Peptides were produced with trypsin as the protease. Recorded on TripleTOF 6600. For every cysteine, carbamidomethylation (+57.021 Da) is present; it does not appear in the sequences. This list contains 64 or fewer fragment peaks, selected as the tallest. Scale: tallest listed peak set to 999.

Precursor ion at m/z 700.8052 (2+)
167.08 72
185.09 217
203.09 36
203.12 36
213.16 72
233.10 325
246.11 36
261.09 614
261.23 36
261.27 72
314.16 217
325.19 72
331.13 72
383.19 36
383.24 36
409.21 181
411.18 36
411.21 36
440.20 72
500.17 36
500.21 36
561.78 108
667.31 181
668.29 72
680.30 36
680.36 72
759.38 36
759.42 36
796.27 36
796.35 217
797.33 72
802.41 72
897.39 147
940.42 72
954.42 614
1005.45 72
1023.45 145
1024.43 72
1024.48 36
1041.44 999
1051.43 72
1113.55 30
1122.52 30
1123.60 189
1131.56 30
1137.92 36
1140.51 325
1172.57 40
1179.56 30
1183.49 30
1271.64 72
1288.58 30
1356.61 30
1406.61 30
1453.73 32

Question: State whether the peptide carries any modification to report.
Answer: Modifications to report: none.

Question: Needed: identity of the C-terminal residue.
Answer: Arginine [R].

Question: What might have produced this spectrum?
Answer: EMVSGTEEEYAR (almost certain, 99%)

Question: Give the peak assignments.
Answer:
y9: 1041.44
b2: 261.09
y8: 954.42
a2: 233.10
y10: 1140.51
y6: 796.35
y3: 409.21
y5: 667.31
y7: 897.39
y9-H2O: 1023.45
y7-H2O++: 440.20
y9-NH3: 1024.43
int(SGT): 246.11
y10-H2O: 1122.52

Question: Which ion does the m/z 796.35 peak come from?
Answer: The signal at m/z 796.35 is annotated y6: the last 6 residues (EEEYAR), charge 1+.

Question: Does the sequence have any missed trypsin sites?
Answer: There are none.

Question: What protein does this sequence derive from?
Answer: Late embryogenesis abundant protein At3g53040 (LOC101492177, A0A1S3E2A8), residues 243 to 254.

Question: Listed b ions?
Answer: b2.